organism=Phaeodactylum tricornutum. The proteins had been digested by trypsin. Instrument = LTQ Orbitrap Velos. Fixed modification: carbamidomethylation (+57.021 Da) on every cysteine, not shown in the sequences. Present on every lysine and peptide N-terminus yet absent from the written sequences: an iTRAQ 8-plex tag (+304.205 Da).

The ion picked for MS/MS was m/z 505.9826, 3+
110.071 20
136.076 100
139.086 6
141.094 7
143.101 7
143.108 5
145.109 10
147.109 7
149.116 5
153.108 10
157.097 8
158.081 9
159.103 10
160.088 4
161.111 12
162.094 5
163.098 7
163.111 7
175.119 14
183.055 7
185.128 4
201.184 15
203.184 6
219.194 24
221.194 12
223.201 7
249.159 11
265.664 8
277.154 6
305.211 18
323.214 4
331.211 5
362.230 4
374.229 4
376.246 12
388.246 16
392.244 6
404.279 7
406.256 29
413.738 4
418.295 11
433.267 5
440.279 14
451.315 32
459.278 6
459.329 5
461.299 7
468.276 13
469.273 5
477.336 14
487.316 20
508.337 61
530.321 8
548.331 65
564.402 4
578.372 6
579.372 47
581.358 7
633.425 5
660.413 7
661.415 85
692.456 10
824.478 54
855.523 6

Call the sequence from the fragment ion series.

Charge 3+ and m/z 505.9826 put the neutral mass of the precursor at 1514.926 Da.

We read the y series from the C-terminus, starting from water plus a proton (19.018):
y1 451.315: +432.297 = K(+304.21)
y2 508.337: +57.022 = G
y3 579.372: +71.035 = A
y4 692.456: +113.084 = L/I
y5 855.523: +163.067 = Y
Going from the last y ion to the whole peptide (MH+): 660.41 = residues left unassigned

Here is the b series, read from the N-terminus and starting from a proton (1.007):
b1 376.246: +375.239 = A with the terminal +304.21
b3 548.331: +172.085 = a mass that would fit A + T
b4 661.415: +113.084 = L/I
b5 824.478: +163.063 = Y

So far the sequence reads A[172.085 Da]LYLAGK, with masses in place of the unread parts. Mass does not tell L from I, so L stands for either.

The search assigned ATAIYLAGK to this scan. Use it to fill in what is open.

- TA: calculated 172.085, observed 172.085
The peptide's calculated mass is 1514.928 Da.

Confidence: 0.99
Peak identities:
136.076 Y immonium
661.415 b4
548.331 b3
508.337 y2
824.478 b5
579.372 y3
451.315 y1
305.211 intact tag
376.246 b1
249.159 internal IY-CO
692.456 y4
530.321 b3-H2O
277.154 internal IY
855.523 y5
185.128 internal AI